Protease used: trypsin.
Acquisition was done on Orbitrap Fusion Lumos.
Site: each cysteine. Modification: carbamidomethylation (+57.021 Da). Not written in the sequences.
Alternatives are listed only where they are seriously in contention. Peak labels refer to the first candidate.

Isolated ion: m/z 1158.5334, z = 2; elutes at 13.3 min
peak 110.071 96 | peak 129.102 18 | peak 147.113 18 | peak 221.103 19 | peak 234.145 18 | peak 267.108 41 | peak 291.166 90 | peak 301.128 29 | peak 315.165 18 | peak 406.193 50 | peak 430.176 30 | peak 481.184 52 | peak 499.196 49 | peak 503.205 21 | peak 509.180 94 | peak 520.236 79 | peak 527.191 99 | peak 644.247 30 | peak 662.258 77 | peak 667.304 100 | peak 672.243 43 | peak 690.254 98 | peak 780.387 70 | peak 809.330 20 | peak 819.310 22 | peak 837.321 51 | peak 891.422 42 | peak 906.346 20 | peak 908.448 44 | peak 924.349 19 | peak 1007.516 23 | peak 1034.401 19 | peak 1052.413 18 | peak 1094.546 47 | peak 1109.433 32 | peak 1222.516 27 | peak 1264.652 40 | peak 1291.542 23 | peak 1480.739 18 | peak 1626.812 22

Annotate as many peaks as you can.
110.07 imm(H); 129.10 y1-H2O; 147.11 y1; 234.15 y2; 267.11 int EH; 291.17 y3; 301.13 int HY; 315.17 int SVQ; 406.19 y4; 499.20 a4; 503.21 y5-NH3; 509.18 b4-H2O; 520.24 y5; 527.19 b4; 662.26 a5; 667.30 y6; 672.24 b5-H2O; 690.25 b5; 780.39 y7; 809.33 a6; 819.31 b6-H2O; 837.32 b6; 891.42 y8-NH3; 906.35 b7-H2O; 908.45 y8; 924.35 b7; 1007.52 y9; 1034.40 b8-H2O; 1052.41 b8; 1094.55 y10; 1109.43 b9; 1222.52 b10; 1264.65 y12; 1291.54 b11-H2O; 1626.81 y15

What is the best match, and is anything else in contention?
EMEHYFSQGLSVQLFNDGSK
Confidence in the match: secure

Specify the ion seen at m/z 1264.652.
The peak at m/z 1264.652 is y12: the last 12 residues (GLSVQLFNDGSK), charge 1+.

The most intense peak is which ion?
The peak at m/z 667.304 is assigned to y6, which represents the last 6 residues (FNDGSK), charge 1+.

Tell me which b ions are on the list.
b4, b5, b6, b7, b8, b9 and b10.